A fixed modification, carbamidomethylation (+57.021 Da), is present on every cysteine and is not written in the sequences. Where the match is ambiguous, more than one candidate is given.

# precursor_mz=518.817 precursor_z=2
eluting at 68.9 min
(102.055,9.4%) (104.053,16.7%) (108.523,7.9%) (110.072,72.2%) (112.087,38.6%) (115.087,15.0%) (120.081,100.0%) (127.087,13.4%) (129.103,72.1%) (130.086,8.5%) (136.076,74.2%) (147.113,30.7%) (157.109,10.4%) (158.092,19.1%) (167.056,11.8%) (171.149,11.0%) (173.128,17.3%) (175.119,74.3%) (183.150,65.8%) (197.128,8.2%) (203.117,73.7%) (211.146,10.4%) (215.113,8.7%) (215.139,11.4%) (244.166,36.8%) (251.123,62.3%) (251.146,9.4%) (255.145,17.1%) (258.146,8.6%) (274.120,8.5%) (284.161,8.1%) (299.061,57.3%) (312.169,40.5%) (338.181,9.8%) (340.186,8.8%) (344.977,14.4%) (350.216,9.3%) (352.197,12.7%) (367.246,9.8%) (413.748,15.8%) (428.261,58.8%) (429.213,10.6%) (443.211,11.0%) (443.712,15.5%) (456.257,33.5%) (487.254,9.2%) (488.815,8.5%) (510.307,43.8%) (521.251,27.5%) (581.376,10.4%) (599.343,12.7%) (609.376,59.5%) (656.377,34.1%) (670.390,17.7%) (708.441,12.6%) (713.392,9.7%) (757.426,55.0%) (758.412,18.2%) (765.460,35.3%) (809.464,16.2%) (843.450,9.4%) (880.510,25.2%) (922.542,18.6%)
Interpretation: PIRLEVGPR
How sure: 0.99
Mods: none | Chemical formula: C46H81N15O12 | Calculated mass: 1035.6189 Da | Intensity explained: 36% | Bond coverage: 6 of 8 | Protein match: Bifunctional glutamate/proline--tRNA ligase (EPRS1, P07814) | Residues: 1364-1372 | Peptide ends: one end was not made by the enzyme
Assignments:
(102.055,9.4%) [E immonium] (104.053,16.7%) [n/a] (108.523,7.9%) [n/a] (110.072,72.2%) [n/a] (112.087,38.6%) [R-NH3 immonium] (115.087,15.0%) [n/a] (120.081,100.0%) [n/a] (127.087,13.4%) [n/a] (129.103,72.1%) [n/a] (130.086,8.5%) [n/a] (136.076,74.2%) [n/a] (147.113,30.7%) [n/a] (157.109,10.4%) [y1-H2O] (158.092,19.1%) [y1-NH3] (167.056,11.8%) [n/a] (171.149,11.0%) [n/a] (173.128,17.3%) [n/a] (175.119,74.3%) [y1] (183.150,65.8%) [a2] (197.128,8.2%) [n/a] (203.117,73.7%) [n/a] (211.146,10.4%) [b2] (215.113,8.7%) [n/a] (215.139,11.4%) [n/a] (244.166,36.8%) [n/a] (251.123,62.3%) [n/a] (251.146,9.4%) [n/a] (255.145,17.1%) [y2-NH3] (258.146,8.6%) [n/a] (274.120,8.5%) [n/a] (284.161,8.1%) [n/a] (299.061,57.3%) [n/a] (312.169,40.5%) [y3-NH3] (338.181,9.8%) [n/a] (340.186,8.8%) [n/a] (344.977,14.4%) [n/a] (350.216,9.3%) [b3-NH3] (352.197,12.7%) [n/a] (367.246,9.8%) [b3] (413.748,15.8%) [y7^2+] (428.261,58.8%) [y4] (429.213,10.6%) [n/a] (443.211,11.0%) [n/a] (443.712,15.5%) [n/a] (456.257,33.5%) [n/a] (487.254,9.2%) [n/a] (488.815,8.5%) [n/a] (510.307,43.8%) [precursor-NH3^2+] (521.251,27.5%) [n/a] (581.376,10.4%) [a5] (599.343,12.7%) [n/a] (609.376,59.5%) [b5] (656.377,34.1%) [n/a] (670.390,17.7%) [y6] (708.441,12.6%) [b6] (713.392,9.7%) [n/a] (757.426,55.0%) [n/a] (758.412,18.2%) [n/a] (765.460,35.3%) [b7] (809.464,16.2%) [y7-NH3] (843.450,9.4%) [n/a] (880.510,25.2%) [n/a] (922.542,18.6%) [y8-NH3]

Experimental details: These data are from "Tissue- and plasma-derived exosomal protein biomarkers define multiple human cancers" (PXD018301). Species listed for the study: Homo sapiens and Mus musculus. The proteins had been digested by trypsin. Which fragmentation method? HCD.